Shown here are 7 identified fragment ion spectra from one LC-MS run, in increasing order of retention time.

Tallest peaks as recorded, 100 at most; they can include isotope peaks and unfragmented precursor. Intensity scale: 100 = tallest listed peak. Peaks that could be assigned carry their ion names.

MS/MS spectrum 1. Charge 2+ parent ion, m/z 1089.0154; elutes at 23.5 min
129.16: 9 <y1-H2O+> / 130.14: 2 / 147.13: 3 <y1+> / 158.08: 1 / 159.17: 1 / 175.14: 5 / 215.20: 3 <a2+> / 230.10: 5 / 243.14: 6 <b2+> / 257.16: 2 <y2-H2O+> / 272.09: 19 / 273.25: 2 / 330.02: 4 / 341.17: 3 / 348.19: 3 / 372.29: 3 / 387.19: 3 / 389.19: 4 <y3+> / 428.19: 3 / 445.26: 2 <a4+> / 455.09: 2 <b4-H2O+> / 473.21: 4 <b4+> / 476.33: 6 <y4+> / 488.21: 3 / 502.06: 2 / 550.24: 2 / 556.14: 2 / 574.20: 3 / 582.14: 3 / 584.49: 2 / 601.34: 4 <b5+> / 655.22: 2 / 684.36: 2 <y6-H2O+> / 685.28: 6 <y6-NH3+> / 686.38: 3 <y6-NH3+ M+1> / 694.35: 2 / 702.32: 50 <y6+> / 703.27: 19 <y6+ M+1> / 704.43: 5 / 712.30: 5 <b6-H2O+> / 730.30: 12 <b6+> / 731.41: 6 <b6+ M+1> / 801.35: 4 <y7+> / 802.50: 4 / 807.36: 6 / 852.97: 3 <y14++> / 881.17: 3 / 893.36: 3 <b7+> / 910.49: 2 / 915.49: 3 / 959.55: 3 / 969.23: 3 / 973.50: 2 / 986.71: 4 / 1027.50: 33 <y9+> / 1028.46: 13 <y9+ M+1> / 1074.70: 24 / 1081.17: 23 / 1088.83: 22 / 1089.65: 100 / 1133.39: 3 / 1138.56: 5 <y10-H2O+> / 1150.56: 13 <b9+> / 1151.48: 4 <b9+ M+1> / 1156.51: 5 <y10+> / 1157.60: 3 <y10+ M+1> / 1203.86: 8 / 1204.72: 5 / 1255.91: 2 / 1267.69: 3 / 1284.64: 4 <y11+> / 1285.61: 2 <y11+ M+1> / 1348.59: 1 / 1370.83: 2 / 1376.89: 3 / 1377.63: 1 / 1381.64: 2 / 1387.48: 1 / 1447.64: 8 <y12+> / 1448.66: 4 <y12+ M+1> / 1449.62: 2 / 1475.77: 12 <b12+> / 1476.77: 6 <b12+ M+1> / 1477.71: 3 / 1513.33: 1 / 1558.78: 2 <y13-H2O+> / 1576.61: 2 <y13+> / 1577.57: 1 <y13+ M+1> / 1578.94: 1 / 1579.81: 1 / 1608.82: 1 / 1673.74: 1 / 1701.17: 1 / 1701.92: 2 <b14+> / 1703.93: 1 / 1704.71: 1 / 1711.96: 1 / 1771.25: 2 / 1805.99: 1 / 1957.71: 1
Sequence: LEETKEYQEPEVPESNQK, confident, 99%

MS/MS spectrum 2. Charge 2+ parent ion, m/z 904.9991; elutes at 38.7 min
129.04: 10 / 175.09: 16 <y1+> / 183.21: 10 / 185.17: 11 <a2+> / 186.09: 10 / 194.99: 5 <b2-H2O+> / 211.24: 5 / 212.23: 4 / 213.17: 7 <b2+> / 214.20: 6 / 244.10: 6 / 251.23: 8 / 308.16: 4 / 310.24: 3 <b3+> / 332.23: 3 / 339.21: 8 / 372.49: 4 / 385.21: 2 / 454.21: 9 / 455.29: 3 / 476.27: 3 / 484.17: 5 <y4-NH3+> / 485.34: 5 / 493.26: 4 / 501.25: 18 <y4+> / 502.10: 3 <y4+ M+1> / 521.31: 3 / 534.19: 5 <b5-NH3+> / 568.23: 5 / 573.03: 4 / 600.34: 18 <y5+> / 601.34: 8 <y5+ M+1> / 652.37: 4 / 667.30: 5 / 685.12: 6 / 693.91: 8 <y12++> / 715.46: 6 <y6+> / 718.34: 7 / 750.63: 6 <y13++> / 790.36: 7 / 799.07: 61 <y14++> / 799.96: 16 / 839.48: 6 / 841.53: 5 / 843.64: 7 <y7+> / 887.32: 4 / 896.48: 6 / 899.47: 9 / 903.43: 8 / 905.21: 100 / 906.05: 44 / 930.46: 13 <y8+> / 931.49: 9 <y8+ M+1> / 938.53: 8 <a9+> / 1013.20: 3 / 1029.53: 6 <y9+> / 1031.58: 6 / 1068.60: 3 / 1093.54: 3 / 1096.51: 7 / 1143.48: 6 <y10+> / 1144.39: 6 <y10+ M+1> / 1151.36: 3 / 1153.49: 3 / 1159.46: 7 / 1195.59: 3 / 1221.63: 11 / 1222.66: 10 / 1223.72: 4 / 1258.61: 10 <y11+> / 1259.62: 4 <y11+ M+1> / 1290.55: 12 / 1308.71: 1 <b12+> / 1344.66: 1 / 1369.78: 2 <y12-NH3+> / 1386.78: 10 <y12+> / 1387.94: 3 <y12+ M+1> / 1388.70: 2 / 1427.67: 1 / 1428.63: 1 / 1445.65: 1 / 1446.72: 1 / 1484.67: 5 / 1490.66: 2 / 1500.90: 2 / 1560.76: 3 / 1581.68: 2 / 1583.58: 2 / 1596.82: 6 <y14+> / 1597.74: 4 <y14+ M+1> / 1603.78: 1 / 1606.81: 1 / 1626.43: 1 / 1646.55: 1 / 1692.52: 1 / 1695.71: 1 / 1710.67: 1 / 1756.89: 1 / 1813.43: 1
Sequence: VLPIQDNVSKDVPQTR, confident, 99%

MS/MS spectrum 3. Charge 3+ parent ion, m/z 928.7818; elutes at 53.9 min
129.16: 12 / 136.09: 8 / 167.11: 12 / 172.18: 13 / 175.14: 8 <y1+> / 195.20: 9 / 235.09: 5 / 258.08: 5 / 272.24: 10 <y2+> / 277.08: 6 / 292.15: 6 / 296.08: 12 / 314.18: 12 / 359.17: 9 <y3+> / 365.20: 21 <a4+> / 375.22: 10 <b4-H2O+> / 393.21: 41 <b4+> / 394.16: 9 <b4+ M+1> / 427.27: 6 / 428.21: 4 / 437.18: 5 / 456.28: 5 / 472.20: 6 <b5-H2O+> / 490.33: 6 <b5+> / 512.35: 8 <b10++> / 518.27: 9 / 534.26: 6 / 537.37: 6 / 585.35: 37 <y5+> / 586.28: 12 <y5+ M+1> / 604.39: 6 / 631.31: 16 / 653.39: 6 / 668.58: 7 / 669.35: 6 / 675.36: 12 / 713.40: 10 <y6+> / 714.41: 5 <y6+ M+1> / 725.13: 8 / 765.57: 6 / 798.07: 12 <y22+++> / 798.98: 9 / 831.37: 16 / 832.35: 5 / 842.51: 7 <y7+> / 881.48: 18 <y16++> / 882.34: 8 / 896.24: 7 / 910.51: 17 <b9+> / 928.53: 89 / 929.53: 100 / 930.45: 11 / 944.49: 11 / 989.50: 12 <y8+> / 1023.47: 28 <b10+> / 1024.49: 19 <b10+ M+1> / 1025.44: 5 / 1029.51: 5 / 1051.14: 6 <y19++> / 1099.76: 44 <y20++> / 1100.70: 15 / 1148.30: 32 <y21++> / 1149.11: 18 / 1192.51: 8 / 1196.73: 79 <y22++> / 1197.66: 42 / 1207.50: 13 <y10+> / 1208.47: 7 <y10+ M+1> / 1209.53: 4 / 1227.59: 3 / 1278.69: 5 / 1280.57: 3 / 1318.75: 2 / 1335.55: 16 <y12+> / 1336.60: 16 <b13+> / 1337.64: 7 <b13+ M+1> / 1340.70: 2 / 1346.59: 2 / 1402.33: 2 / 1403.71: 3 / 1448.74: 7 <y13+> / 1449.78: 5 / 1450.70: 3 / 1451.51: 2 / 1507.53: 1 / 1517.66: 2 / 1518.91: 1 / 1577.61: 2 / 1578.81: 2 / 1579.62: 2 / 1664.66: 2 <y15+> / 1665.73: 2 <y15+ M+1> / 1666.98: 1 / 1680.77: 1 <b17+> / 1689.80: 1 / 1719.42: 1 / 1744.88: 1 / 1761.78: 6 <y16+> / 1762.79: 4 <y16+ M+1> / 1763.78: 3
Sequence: TPGHPPPPEIPSELGACDFEKPESPR, probable, 90%

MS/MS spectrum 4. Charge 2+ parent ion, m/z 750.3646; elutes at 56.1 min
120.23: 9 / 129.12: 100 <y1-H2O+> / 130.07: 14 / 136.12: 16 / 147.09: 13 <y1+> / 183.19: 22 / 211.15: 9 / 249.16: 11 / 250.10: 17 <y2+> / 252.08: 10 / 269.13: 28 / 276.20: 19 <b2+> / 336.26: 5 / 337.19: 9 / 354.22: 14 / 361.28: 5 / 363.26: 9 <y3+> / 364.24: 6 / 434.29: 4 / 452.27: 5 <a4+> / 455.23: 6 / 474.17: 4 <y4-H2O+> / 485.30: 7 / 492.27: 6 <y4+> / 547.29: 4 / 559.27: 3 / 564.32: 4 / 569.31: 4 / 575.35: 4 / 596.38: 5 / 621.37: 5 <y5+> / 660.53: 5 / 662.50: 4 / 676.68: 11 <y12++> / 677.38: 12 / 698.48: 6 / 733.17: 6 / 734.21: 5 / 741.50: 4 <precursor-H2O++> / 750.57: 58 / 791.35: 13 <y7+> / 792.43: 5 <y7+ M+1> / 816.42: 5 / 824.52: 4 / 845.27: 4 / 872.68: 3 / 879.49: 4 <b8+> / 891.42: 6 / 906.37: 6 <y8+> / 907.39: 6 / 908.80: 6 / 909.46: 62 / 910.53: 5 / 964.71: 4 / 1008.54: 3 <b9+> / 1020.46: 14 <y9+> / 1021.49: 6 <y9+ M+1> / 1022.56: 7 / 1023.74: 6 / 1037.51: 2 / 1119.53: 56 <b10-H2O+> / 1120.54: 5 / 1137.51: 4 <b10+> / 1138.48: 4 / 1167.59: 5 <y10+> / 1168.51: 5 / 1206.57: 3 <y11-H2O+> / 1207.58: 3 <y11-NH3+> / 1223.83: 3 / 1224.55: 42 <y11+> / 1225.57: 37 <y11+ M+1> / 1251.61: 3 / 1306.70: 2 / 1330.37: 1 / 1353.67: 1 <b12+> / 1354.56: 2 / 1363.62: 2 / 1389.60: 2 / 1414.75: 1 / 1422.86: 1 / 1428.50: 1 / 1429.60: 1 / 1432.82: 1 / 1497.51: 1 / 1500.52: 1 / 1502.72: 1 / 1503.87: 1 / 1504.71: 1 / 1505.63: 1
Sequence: FKGFNDGLEELCK, probable, 90%

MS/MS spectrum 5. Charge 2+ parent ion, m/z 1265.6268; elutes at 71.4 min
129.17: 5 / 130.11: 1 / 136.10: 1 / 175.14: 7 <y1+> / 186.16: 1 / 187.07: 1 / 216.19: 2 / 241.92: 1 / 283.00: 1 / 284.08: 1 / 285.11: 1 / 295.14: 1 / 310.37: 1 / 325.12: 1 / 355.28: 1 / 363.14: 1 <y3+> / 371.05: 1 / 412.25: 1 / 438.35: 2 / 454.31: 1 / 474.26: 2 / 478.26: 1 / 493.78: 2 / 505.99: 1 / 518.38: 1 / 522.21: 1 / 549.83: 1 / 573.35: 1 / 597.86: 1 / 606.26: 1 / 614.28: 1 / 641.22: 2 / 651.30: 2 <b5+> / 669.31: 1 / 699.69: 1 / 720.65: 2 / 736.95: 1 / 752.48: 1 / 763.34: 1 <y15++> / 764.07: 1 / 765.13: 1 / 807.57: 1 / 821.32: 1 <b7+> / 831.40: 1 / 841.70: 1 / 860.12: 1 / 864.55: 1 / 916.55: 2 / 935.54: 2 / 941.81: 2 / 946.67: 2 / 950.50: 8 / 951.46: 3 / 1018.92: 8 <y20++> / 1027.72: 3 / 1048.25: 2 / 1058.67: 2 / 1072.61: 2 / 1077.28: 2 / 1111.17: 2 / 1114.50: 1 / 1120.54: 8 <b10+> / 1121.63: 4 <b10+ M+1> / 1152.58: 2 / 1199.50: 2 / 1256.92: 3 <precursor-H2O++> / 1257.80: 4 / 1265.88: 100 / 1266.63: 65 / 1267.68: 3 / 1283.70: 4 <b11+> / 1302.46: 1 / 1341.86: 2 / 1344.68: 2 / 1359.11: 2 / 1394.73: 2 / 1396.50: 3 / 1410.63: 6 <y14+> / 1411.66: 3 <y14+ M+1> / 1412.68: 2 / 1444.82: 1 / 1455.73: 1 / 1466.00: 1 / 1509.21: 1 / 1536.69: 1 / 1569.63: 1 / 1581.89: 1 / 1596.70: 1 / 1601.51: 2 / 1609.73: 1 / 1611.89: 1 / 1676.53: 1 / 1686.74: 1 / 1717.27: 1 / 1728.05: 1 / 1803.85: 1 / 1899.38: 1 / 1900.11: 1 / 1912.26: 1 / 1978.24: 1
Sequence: YSEDRIGLADYALESGGASVISTR, probable, 90%

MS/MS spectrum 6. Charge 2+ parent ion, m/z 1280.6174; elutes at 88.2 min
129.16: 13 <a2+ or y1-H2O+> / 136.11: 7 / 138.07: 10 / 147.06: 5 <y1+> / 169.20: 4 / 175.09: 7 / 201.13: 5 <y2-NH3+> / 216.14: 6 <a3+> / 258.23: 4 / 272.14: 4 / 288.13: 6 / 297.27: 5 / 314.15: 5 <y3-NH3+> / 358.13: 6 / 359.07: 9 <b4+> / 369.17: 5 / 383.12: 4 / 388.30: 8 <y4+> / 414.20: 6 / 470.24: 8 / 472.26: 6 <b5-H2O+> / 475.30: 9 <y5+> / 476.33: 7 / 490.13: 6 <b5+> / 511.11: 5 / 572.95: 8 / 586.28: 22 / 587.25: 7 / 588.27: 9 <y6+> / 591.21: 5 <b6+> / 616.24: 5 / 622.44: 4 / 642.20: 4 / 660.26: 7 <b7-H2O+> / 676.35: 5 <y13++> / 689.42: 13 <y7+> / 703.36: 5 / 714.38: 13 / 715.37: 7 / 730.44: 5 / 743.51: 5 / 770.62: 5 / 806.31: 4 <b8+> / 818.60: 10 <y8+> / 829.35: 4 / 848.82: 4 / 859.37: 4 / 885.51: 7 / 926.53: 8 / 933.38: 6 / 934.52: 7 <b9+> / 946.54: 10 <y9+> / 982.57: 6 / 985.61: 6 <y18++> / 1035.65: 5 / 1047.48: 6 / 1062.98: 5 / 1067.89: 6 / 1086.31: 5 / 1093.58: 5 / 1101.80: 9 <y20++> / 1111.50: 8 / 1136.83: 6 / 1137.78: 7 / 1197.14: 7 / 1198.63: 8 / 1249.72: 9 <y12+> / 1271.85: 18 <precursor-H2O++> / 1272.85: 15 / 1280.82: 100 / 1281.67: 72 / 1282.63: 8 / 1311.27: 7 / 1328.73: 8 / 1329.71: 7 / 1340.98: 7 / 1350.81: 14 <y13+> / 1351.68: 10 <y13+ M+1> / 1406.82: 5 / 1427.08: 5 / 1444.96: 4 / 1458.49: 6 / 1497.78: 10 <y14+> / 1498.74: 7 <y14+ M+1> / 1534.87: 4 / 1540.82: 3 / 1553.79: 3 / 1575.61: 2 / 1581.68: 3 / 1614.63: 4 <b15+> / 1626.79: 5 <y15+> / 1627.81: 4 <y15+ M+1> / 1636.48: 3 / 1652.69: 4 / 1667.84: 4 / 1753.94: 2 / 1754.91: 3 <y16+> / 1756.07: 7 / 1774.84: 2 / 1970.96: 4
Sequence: VGSDMTSQQEFTSCLKETLSGLAK, probable, 90%

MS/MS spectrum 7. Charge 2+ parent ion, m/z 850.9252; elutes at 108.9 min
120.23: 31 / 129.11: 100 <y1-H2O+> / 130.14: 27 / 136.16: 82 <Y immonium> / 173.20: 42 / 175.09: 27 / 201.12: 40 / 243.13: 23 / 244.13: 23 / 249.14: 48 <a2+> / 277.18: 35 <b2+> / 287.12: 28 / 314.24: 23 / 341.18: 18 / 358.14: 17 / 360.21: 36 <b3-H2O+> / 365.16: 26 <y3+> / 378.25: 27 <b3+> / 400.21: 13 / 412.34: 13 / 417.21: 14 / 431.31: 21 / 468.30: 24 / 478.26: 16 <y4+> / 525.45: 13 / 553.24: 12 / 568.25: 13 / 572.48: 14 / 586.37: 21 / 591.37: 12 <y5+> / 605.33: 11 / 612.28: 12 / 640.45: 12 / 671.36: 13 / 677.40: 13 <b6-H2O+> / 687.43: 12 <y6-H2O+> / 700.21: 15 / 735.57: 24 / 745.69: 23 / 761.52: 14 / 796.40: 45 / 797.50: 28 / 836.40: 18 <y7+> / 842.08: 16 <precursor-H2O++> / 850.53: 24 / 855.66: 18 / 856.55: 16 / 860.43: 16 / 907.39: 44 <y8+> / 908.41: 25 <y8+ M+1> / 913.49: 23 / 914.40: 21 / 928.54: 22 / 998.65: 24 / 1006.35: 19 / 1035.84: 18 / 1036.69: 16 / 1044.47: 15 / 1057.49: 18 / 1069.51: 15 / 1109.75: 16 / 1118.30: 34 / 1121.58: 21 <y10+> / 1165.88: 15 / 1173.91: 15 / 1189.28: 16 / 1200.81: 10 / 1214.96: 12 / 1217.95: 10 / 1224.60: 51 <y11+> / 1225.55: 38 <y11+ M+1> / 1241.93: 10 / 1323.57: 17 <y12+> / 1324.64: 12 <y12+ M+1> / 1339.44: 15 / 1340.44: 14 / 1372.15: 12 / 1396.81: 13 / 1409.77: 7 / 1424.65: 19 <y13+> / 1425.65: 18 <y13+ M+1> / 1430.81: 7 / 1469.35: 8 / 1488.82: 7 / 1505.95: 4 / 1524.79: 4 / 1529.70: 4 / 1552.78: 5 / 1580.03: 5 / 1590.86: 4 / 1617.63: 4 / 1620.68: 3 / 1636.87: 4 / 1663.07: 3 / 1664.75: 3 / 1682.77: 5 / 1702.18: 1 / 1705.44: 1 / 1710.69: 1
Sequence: LYTVCDVAMNIIMSK, probable, 90%

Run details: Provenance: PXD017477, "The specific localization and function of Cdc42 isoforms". Species: Homo sapiens. The peptides result from digestion with trypsin. Recorded with HCD fragmentation (instrument: Orbitrap Fusion). Low-resolution MS/MS; allow 0.5 m/z on fragment masses.